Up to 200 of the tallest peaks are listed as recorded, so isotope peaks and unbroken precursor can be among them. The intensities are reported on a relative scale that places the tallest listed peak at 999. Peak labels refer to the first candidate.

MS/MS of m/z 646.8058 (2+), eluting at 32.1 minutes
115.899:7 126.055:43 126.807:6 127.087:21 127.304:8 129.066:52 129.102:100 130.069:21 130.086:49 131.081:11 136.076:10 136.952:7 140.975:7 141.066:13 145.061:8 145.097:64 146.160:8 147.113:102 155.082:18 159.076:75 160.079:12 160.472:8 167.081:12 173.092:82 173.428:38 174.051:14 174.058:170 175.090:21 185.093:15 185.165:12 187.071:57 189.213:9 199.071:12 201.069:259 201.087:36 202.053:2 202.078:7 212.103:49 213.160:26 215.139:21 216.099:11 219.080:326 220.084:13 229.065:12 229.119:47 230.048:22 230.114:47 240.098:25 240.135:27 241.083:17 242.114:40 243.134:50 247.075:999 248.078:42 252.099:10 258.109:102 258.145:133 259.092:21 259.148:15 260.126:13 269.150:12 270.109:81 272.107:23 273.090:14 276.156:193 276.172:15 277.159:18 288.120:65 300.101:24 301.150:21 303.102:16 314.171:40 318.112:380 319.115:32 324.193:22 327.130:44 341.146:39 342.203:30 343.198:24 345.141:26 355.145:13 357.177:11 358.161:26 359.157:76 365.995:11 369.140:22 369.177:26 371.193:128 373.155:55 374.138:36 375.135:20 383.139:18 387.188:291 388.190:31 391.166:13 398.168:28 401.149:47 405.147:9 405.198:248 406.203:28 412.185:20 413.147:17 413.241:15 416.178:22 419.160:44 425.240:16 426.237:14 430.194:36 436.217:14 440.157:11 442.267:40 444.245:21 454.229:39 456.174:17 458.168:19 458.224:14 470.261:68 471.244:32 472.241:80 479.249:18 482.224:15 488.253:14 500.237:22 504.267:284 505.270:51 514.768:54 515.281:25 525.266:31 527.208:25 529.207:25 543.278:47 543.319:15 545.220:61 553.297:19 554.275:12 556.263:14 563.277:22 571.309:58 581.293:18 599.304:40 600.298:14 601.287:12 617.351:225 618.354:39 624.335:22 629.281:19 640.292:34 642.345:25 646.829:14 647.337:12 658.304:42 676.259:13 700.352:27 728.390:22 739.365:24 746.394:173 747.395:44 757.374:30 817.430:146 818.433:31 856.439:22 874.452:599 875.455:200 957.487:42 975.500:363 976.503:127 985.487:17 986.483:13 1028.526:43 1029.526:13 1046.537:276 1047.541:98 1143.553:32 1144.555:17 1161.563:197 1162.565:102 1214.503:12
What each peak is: 247.075 (b2+) | 874.452 (y8+) | 318.112 (b3+) | 975.500 (y9+) | 219.080 (a2+) | 387.188 (y3-H2O+) | 504.267 (y4+) | 1046.537 (y10+) | 405.198 (y3+) | 617.351 (y5+) | 875.455 (y8+ 13C) | 1161.563 (y11+) | 276.156 (y2+) | 746.394 (y6+) | 817.430 (y7+) | 258.145 (y2-H2O+) | 371.193 (int(GAEL)) | 976.503 (y9+ 13C) | 147.113 (y1+) | 258.109 (int(GAE)) | 1162.565 (y11+ 13C) | 129.102 (y1-H2O+) | 1047.541 (y10+ 13C) | 173.092 (int(AT)) | 270.109 (int(DAT-H2O)) | 359.157 (int(TGAE)) | 159.076 (int(TG)) | 288.120 (int(DAT)) | 145.097 (int(AT-CO)) | 187.071 (int(DA)) | 514.768 (y10-H2O++) | 129.066 (int(GA)) | 505.270 (y4+ 13C) | 243.134 (int(EL)) | 130.086 (y1-NH3+) | 212.103 (int(ATG-H2O)) | 229.119 (int(VE)) | 401.149 (b4-H2O+) | 230.114 (int(ATG)) | 419.160 (b4+) | 747.395 (y6+ 13C) | 1028.526 (y10-H2O+) | 248.078 (b2+ 13C) | 957.487 (y9-H2O+) | 314.171 (int(AEL)) | 618.354 (y5+ 13C) | 201.087 (int(AE)) | 471.244 (int(ELVE)) | 1143.553 (y11-H2O+) | 319.115 (b3+ 13C) | 388.190 (y3-H2O+ 13C) | 818.433 (y7+ 13C) | 342.203 (int(ELV)) | 406.203 (y3+ 13C) | 213.160 (int(LV)) | 345.141 (int(DATG)) | 358.161 (int(VEE)) | 529.207 (b6-H2O+) | 240.098 (int(GAE-H2O)) | 300.101 (b3-H2O+) | 728.390 (y6-H2O+) | 324.193 (int(ELV-H2O)) | 856.439 (y8-H2O+) | 215.139 (int(EL-CO)) | 259.092 (int(EE)) | 301.150 (int(ATGA)) | 458.168 (b5-H2O+) | 277.159 (y2+ 13C) | 155.082 (int(AT-H2O)) | 479.249 (y9-H2O++) | 1144.555 (y11-H2O+ 13C) | 241.083 (int(EE-H2O)) | 259.148 (y2-H2O+ 13C) | 413.241 (int(AELV)) | 488.253 (y9++) | 1029.526 (y10-H2O+ 13C) | 676.259 (b7+) | 391.166 (a4+) | 141.066 (int(TG-H2O)) | 220.084 (a2+ 13C) | 185.165 (int(LV-CO)) | 160.079 (int(TG) 13C) | 229.065 (b2-H2O+) | 131.081 (int(TG-CO))
Leading candidate: MDATGAELVEEK, high
Modified residues: none | Precursor error: +0.4 ppm | Matched intensity: 76% | Backbone bonds with an ion: 11 of 11 | Protein: Malate dehydrogenase, cytoplasmic (NR1, Q9SML8) | Protein positions: 313-324 | Protein's organism: Beta vulgaris | Precursor neutral mass: 1291.597 Da | Stretches of unproven order: none

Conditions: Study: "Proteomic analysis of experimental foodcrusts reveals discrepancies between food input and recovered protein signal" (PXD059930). Peptides were produced with trypsin as the protease. The peptide ions were fragmented by HCD; the mass spectrometer was Orbitrap Fusion.